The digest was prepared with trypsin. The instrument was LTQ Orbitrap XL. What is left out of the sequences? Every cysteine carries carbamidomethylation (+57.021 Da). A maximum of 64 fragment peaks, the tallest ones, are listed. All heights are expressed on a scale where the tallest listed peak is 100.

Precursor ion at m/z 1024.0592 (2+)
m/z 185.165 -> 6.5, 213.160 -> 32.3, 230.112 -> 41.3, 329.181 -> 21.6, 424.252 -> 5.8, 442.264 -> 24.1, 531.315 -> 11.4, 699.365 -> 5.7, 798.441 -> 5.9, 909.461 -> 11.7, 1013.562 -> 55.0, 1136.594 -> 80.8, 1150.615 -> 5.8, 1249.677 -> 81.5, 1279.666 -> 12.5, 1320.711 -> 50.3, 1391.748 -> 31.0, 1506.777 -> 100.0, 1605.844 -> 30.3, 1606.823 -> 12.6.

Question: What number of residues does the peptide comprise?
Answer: The peptide has 19 residues.

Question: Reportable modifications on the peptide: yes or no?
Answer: Negative.

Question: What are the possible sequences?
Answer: VLTQVDAALINTNYALEAK
Estimated confidence: confident, 99%

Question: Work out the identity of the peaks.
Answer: a(2) (185.165), b(2) (213.160), int TQ (230.112), y(3)-H2O (329.181), b(4)-H2O (424.252), b(4) (442.264), y(5) (531.315), b(8) (798.441), y(8) (909.461), y(10) (1136.594), y(11) (1249.677), y(12) (1320.711), y(13) (1391.748), y(14) (1506.777), y(15) (1605.844)